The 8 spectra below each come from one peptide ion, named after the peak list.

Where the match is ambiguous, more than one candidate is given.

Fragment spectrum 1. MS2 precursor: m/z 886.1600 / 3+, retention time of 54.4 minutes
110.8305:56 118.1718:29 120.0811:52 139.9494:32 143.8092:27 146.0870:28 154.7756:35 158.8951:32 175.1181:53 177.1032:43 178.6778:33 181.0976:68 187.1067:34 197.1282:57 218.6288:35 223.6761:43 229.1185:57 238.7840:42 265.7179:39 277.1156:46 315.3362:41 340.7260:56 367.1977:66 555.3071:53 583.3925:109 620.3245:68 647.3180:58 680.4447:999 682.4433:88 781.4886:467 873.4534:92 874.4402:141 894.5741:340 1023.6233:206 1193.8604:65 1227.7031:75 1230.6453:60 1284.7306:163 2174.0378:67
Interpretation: ATLKM[Oxidation]SVQPTVSLGGFEITPPVVLR (good, 90%)
Modifications: oxidation on M5; Theoretical neutral mass: 2655.4670 Da; Intensity explained: 68%; Measured neutral mass: 2655.458 Da
Assigned peaks: F immonium at 120.0811, y1+ at 175.1181, internal-SV at 187.1067, internal-PV at 197.1282, internal-FE at 277.1156, y6++ at 340.7260, y5+ at 583.3925, y6+ at 680.4447, y7+ at 781.4886, b17-NH3++ at 873.4534, y8+ at 894.5741, y9+ at 1023.6233, y11+ at 1227.7031, y12+ at 1284.7306

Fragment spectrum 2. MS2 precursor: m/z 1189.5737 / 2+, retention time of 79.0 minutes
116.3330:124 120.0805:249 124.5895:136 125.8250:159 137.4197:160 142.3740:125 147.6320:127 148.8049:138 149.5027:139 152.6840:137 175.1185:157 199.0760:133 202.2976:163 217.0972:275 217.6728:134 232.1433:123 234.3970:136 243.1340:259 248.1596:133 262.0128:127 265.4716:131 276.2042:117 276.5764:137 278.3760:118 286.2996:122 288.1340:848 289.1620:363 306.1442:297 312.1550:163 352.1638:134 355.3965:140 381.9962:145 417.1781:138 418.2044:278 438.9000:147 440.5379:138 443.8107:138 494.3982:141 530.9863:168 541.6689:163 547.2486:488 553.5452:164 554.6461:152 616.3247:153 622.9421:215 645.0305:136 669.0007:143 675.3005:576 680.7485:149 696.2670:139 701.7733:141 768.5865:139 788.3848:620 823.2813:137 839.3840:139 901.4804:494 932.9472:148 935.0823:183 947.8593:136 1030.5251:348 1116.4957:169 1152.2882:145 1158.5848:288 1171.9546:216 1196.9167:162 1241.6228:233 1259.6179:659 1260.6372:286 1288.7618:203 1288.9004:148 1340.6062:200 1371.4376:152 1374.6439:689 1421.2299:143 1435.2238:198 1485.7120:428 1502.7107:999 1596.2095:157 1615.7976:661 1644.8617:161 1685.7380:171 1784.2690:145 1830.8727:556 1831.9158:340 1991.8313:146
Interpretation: FSALESQLQDTQELLQEENR (firm, 99%)
Modifications: none; Theoretical neutral mass: 2377.1397 Da; Intensity explained: 49%; Measured neutral mass: 2377.133 Da
Assigned peaks: F immonium at 120.0805, y1+ at 175.1185, b2-H2O+ at 217.0972, internal-LE at 243.1340, b3-H2O+ at 288.1340, y2+ at 289.1620, b3+ at 306.1442, y3+ at 418.2044, y4+ at 547.2486, y5+ at 675.3005, y6+ at 788.3848, y7+ at 901.4804, y8+ at 1030.5251, y9+ at 1158.5848, y10-H2O+ at 1241.6228, y10+ at 1259.6179, y11+ at 1374.6439, y12+ at 1502.7107, y13+ at 1615.7976, y15+ at 1830.8727, b16+ at 1831.9158

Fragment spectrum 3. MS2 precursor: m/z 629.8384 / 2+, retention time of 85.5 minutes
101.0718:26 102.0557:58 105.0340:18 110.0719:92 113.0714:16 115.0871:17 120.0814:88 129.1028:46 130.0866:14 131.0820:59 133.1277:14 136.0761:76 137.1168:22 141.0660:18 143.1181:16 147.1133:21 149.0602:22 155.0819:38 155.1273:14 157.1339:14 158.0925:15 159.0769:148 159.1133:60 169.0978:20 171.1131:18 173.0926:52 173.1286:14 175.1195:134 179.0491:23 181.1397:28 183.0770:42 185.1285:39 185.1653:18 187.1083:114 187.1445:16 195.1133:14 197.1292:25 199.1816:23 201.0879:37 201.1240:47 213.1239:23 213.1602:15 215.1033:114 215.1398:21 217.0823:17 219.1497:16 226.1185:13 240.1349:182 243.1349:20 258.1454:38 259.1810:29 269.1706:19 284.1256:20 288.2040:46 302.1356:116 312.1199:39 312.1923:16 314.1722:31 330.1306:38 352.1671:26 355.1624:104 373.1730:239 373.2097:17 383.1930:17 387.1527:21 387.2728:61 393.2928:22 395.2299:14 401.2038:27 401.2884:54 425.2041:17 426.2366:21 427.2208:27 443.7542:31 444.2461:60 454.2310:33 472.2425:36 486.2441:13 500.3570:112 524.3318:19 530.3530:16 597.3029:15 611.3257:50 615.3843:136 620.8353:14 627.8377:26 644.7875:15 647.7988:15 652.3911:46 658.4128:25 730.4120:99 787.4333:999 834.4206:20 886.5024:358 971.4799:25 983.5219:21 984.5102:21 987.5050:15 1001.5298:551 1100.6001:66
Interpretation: ASVDVGDDVLLR (firm, 99%)
Modifications: none; Theoretical neutral mass: 1257.6565 Da; Intensity explained: 71%; Measured neutral mass: 1257.662 Da
Assigned peaks: a2+ at 131.0820, b2-H2O+ at 141.0660, y1-NH3+ at 158.0925, b2+ at 159.0769, internal-SV-CO at 159.1133, internal-SV-H2O at 169.0978, y1+ at 175.1195, internal-VL-CO at 185.1653, internal-SV at 187.1083, internal-VL at 213.1602, internal-VD at 215.1033, b3-H2O+ at 240.1349, b3+ at 258.1454, internal-SVD-H2O at 284.1256, y2+ at 288.2040, internal-SVD at 302.1356, internal-VDV at 314.1722, internal-DDV at 330.1306, b4-H2O+ at 355.1624, b4+ at 373.1730, internal-DVGD at 387.1527, internal-SVDV at 401.2038, y3+ at 401.2884, y8++ at 443.7542, a5+ at 444.2461, b5-H2O+ at 454.2310, b5+ at 472.2425, y4+ at 500.3570, y5+ at 615.3843, p-H2O++ at 620.8353, y6+ at 730.4120, y7+ at 787.4333, y8+ at 886.5024, b10+ at 971.4799, y9-H2O+ at 983.5219, y9-NH3+ at 984.5102, y9+ at 1001.5298, y10+ at 1100.6001

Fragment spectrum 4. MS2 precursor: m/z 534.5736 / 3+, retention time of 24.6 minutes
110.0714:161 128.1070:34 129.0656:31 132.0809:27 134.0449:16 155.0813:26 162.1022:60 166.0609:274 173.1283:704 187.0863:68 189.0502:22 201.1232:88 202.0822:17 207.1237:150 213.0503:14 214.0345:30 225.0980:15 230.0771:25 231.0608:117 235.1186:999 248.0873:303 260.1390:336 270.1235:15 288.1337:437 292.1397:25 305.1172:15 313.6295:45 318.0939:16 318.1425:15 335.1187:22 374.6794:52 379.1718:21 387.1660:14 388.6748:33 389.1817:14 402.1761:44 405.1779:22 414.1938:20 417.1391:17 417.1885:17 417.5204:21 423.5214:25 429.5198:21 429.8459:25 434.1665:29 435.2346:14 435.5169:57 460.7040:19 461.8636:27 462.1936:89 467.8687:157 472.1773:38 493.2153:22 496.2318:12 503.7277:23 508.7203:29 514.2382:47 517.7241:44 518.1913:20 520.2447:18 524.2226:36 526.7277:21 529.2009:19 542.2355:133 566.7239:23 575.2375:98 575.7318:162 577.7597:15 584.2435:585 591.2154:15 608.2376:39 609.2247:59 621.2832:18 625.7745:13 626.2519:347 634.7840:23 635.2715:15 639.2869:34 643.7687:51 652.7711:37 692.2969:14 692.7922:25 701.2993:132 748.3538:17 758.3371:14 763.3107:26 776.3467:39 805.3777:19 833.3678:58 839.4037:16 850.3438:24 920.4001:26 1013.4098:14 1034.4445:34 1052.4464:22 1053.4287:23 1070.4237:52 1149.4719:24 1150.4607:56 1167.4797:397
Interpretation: SIPHPGYSHPGHSNN[Deamidated] (good, 85%); SIPHPGYSHPGHSN[Deamidated]N (speculative, 15%)
Same sequence; the site is what is uncertain.
Modifications: deamidation on N15; Theoretical neutral mass: 1600.7019 Da; Intensity explained: 69%; Measured neutral mass: 1600.699 Da
Assigned peaks (best match): H immonium at 110.0714, y1+ at 134.0449, internal-PG at 155.0813, a2+ at 173.1283, b2+ at 201.1232, internal-SN at 202.0822, internal-PH-CO at 207.1237, internal-SH at 225.0980, y2-H2O+ at 230.0771, y2-NH3+ at 231.0608, internal-PH at 235.1186, y2+ at 248.0873, internal-HPG at 292.1397, y6-NH3++ at 305.1172, y6++ at 313.6295, y3-NH3+ at 318.0939, internal-PGY at 318.1425, y3+ at 335.1187, internal-SHPG at 379.1718, internal-PGYS at 405.1779, b4+ at 435.2346, y12+++ at 435.5169, y13+++ at 467.8687, y4+ at 472.1773, internal-PGHSN at 493.2153, y5+ at 529.2009, internal-PGYSH at 542.2355, y11-H2O++ at 575.2375, y11-NH3++ at 575.7318, y11++ at 584.2435, y6-H2O+ at 608.2376, y6-NH3+ at 609.2247, y6+ at 626.2519, internal-PHPGYS at 639.2869, y12-H2O++ at 643.7687, y12++ at 652.7711, y13-H2O++ at 692.2969, y13-NH3++ at 692.7922, y13++ at 701.2993, y7+ at 763.3107, b8+ at 839.4037, y8+ at 850.3438, y9+ at 1013.4098, y10+ at 1070.4237, y11-H2O+ at 1149.4719, y11-NH3+ at 1150.4607, y11+ at 1167.4797

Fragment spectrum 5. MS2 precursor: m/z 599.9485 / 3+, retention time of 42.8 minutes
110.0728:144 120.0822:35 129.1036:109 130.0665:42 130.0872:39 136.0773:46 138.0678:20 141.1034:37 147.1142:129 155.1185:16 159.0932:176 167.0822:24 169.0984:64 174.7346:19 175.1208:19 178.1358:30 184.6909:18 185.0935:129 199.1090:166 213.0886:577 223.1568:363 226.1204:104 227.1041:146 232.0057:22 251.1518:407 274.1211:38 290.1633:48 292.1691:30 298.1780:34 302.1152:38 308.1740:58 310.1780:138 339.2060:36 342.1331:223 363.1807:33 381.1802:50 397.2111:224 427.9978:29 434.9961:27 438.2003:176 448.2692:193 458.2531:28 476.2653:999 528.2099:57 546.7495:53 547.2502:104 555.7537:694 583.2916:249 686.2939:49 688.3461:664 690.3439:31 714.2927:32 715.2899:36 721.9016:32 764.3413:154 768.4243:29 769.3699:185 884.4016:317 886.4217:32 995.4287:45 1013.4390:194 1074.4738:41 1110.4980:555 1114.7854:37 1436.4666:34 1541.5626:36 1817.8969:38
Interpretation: HIGPAPDPEDWWSYK (firm, 99%)
Modifications: none; Theoretical neutral mass: 1796.8158 Da; Intensity explained: 87%; Measured neutral mass: 1796.824 Da
Assigned peaks: H immonium at 110.0728, y1-H2O+ at 129.1036, y1-NH3+ at 130.0872, Y immonium at 136.0773, internal-PA-CO at 141.1034, y1+ at 147.1142, W immonium at 159.0932, internal-PA at 169.0984, internal-PD-CO at 185.0935, y3++ at 199.1090, internal-PD at 213.0886, a2+ at 223.1568, internal-GPA at 226.1204, internal-PE at 227.1041, b2+ at 251.1518, internal-WS at 274.1211, b3-H2O+ at 290.1633, y2-H2O+ at 292.1691, internal-DW at 302.1152, b3+ at 308.1740, y2+ at 310.1780, internal-IGPA at 339.2060, internal-DPE at 342.1331, internal-PAPD at 381.1802, y3+ at 397.2111, a5+ at 448.2692, b5-H2O+ at 458.2531, b5+ at 476.2653, internal-PEDW at 528.2099, y8-H2O++ at 546.7495, y8++ at 555.7537, y4+ at 583.2916, b7+ at 688.3461, internal-PEDWW at 714.2927, y5+ at 769.3699, y6+ at 884.4016, y7-H2O+ at 995.4287, y7+ at 1013.4390, y8+ at 1110.4980

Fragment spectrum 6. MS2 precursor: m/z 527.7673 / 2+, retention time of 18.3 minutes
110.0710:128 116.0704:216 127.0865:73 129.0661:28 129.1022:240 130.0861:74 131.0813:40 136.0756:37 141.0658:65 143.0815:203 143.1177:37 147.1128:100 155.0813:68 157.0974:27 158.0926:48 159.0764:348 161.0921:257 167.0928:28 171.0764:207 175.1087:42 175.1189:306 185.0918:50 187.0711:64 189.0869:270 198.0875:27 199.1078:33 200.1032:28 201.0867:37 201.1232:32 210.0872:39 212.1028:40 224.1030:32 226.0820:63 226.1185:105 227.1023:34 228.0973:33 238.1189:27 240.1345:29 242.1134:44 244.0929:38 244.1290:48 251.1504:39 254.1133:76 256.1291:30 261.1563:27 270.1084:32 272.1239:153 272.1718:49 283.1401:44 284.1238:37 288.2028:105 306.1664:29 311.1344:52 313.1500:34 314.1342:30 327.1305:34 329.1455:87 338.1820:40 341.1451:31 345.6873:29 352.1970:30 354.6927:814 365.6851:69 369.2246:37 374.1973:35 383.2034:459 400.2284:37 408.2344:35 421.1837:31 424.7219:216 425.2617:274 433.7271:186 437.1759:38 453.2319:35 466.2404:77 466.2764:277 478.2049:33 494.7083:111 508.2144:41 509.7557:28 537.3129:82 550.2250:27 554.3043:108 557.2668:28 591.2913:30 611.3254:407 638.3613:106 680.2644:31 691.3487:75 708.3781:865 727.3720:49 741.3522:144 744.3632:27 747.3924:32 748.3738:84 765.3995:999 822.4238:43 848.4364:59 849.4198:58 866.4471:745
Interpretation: STTGPGEHLR (firm, 99%)
Modifications: none; Theoretical neutral mass: 1053.5203 Da; Intensity explained: 70%; Measured neutral mass: 1053.520 Da
Assigned peaks: H immonium at 110.0710, internal-GP-CO at 127.0865, internal-TG-CO at 131.0813, internal-TG-H2O at 141.0658, internal-GP at 155.0813, y1-NH3+ at 158.0926, internal-TG at 159.0764, a2+ at 161.0921, b2-H2O+ at 171.0764, y1+ at 175.1189, internal-GE at 187.0711, b2+ at 189.0869, internal-GPG at 212.1028, internal-TGP-H2O at 238.1189, internal-HL at 251.1504, internal-TGP at 256.1291, b3-H2O+ at 272.1239, internal-PGE at 284.1238, y2+ at 288.2028, y5++ at 306.1664, internal-TGPG at 313.1500, b4-H2O+ at 329.1455, internal-GPGE at 341.1451, y6-H2O++ at 345.6873, y6++ at 354.6927, y7-H2O++ at 374.1973, y7++ at 383.2034, y3-NH3+ at 408.2344, internal-PGEH at 421.1837, y8-H2O++ at 424.7219, y3+ at 425.2617, y8++ at 433.7271, y4+ at 554.3043, y5+ at 611.3254, y6-NH3+ at 691.3487, y6+ at 708.3781, y7-H2O+ at 747.3924, y7-NH3+ at 748.3738, y7+ at 765.3995, y8-H2O+ at 848.4364, y8-NH3+ at 849.4198, y8+ at 866.4471

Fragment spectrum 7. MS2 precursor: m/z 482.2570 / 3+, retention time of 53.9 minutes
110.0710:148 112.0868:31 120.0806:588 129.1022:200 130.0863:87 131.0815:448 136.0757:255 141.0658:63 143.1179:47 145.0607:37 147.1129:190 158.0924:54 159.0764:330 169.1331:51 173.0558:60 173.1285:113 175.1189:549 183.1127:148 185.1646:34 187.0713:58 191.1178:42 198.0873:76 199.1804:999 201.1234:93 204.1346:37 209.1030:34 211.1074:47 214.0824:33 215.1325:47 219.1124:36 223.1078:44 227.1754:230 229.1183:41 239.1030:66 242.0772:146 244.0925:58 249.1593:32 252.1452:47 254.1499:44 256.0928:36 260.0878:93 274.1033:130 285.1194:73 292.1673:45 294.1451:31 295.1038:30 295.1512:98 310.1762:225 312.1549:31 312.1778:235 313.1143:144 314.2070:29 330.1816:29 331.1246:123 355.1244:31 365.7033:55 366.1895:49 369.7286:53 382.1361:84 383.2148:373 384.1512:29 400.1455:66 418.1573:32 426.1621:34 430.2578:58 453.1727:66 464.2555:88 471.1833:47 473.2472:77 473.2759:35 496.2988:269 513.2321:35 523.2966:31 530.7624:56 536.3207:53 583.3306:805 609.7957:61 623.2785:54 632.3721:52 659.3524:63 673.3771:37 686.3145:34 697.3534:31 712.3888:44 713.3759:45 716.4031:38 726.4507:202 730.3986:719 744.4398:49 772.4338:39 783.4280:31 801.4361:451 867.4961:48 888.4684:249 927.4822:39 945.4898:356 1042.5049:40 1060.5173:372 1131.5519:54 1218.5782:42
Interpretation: LLSADGSAFSLAHR (firm, 99%)
Modifications: none; Theoretical neutral mass: 1443.7470 Da; Intensity explained: 74%; Measured neutral mass: 1443.749 Da
Assigned peaks: H immonium at 110.0710, R-NH3 immonium at 112.0868, F immonium at 120.0806, internal-SA-CO at 131.0815, internal-SA-H2O at 141.0658, internal-GS at 145.0607, y1-NH3+ at 158.0924, internal-SA at 159.0764, internal-DG at 173.0558, internal-LS-CO at 173.1285, y1+ at 175.1189, internal-LS-H2O at 183.1127, internal-AD at 187.0713, internal-AF-CO at 191.1178, a2+ at 199.1804, internal-LS at 201.1234, internal-AH at 209.1030, internal-AF at 219.1124, b2+ at 227.1754, internal-DGS-H2O at 242.0772, internal-ADG at 244.0925, internal-SAD-H2O at 256.0928, internal-DGS at 260.0878, internal-SAD at 274.1033, y5++ at 292.1673, y2-NH3+ at 295.1512, y2+ at 312.1778, b3+ at 314.2070, internal-SADG at 331.1246, y6++ at 365.7033, y3-NH3+ at 366.1895, y3+ at 383.2148, y9++ at 473.2472, y4+ at 496.2988, y10++ at 530.7624, y5+ at 583.3306, y12++ at 609.7957, b8-H2O+ at 697.3534, y6-H2O+ at 712.3888, y6-NH3+ at 713.3759, y6+ at 730.3986, y7-H2O+ at 783.4280, y7+ at 801.4361, y8+ at 888.4684, y9-H2O+ at 927.4822, y9+ at 945.4898, y10-H2O+ at 1042.5049, y10+ at 1060.5173, y11+ at 1131.5519, y12+ at 1218.5782

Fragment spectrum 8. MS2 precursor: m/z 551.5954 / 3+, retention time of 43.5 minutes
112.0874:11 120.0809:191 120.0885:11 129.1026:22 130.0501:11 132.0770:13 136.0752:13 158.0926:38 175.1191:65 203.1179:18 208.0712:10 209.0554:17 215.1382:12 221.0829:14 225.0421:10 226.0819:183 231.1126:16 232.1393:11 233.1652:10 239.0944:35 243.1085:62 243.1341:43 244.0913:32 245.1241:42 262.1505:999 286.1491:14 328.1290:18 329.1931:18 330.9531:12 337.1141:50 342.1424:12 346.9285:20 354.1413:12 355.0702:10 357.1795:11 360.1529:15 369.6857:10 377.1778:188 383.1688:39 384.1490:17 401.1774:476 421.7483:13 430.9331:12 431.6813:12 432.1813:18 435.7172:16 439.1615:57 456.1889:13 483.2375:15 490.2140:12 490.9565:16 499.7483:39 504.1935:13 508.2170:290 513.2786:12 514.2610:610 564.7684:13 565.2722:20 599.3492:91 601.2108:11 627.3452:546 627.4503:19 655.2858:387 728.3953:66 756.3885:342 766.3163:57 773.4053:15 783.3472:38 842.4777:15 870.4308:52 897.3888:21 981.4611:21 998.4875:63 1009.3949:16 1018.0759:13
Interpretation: REDILENQFMDSR (firm, 99%)
Modifications: none; Theoretical neutral mass: 1651.7624 Da; Intensity explained: 89%; Measured neutral mass: 1651.764 Da
Assigned peaks: R-NH3 immonium at 112.0874, F immonium at 120.0809, y1-NH3+ at 158.0926, y1+ at 175.1191, internal-LE-CO at 215.1382, internal-EN-H2O at 226.0819, internal-NQ at 243.1085, internal-LE at 243.1341, internal-EN at 244.0913, y2-NH3+ at 245.1241, y2+ at 262.1505, b2+ at 286.1491, internal-LEN at 357.1795, y3-NH3+ at 360.1529, y3+ at 377.1778, b3-H2O+ at 383.1688, b3-NH3+ at 384.1490, b3+ at 401.1774, b7++ at 435.7172, b8++ at 499.7483, y4+ at 508.2170, b4+ at 514.2610, b9-NH3++ at 564.7684, a5+ at 599.3492, b5+ at 627.3452, y5+ at 655.2858, a6+ at 728.3953, b6+ at 756.3885, y6-NH3+ at 766.3163, y6+ at 783.3472, b7+ at 870.4308, y7+ at 897.3888, b8-NH3+ at 981.4611, b8+ at 998.4875, y8-NH3+ at 1009.3949

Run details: Species of origin: Homo sapiens. Frag. method: HCD.